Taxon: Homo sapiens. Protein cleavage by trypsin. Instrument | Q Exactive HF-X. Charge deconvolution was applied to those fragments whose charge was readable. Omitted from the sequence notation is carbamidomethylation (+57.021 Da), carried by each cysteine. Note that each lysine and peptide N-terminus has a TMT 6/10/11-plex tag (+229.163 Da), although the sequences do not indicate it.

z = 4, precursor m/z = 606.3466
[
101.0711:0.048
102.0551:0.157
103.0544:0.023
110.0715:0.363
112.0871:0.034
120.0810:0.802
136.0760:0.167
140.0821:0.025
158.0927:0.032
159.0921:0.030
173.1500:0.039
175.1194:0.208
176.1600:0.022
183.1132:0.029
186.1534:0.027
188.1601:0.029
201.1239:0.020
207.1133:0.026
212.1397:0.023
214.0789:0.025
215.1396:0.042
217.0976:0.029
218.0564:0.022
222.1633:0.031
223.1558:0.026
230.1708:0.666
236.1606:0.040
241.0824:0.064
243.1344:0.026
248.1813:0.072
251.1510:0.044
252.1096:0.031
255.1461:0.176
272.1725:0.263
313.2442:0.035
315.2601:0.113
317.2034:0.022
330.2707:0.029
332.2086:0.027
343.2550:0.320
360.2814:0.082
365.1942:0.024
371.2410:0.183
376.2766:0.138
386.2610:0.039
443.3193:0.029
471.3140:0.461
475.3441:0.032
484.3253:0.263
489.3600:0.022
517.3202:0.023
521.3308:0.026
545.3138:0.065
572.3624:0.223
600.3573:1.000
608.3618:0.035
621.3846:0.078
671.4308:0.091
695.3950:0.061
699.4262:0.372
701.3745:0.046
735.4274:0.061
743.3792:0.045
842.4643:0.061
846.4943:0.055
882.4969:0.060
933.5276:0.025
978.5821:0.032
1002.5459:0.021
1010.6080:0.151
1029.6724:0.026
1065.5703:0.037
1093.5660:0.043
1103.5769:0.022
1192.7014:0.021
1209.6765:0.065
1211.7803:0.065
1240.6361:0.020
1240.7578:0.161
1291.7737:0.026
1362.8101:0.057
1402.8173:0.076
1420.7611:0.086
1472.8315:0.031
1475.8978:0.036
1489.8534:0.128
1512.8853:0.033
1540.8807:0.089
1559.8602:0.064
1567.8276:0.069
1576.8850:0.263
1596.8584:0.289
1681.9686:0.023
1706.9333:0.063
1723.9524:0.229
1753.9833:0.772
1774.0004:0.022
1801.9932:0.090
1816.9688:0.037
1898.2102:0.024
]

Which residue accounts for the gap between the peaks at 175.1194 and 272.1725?
The gap amounts to 97.0531; the matching residue is proline (P) at residue mass 97.0528.

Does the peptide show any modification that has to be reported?
Modifications to report: none.

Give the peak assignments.
175.12 -> y1 +R, 272.17 -> y2 +P, 371.24 -> y3 +V, 484.33 -> y4 +L, 621.38 -> y5 +H, 735.43 -> y6 +N, 882.50 -> y7 +F, 1402.82 -> y9 +YK, 1489.85 -> y10 +S, 1576.89 -> y11 +S, 1723.95 -> y12 +F, 343.26 -> b1 +I, 471.31 -> b2 +Q, 600.36 -> b3 +E, 699.43 -> b4 +V, 846.49 -> b5 +F, 933.53 -> b6 +S, 1540.88 -> b9 +SYK, 1801.99 -> b11 +FN, 158.09 -> y1-NH3, 255.15 -> y2-NH3, 1472.83 -> y10-NH3, 1559.86 -> y11-NH3, 1706.93 -> y12-NH3, 1002.55 -> b7-H2O, 315.26 -> a1, 443.32 -> a2, 572.36 -> a3, 671.43 -> a4, 1512.89 -> a9, 1774.00 -> a11, 223.16 -> int HL-CO, 251.15 -> int HL, 252.11 -> int NH, 365.19 -> int NHL, 521.33 -> int YK, 608.36 -> int SYK, 695.40 -> int SSYK, 101.07 -> immonium Q, 102.06 -> immonium E, 110.07 -> immonium H, 112.09 -> immonium R-NH3, 120.08 -> immonium F, 136.08 -> immonium Y, 230.17 -> intact tag

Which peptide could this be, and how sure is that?
IQEVFSSYKFNHLVPR
Est. probability: 99%

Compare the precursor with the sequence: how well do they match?
Theoretical m/z 606.3466; mass error -0.1 ppm.

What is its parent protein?
Protein farnesyltransferase subunit beta (FNTB, P49356), residues 55 to 70.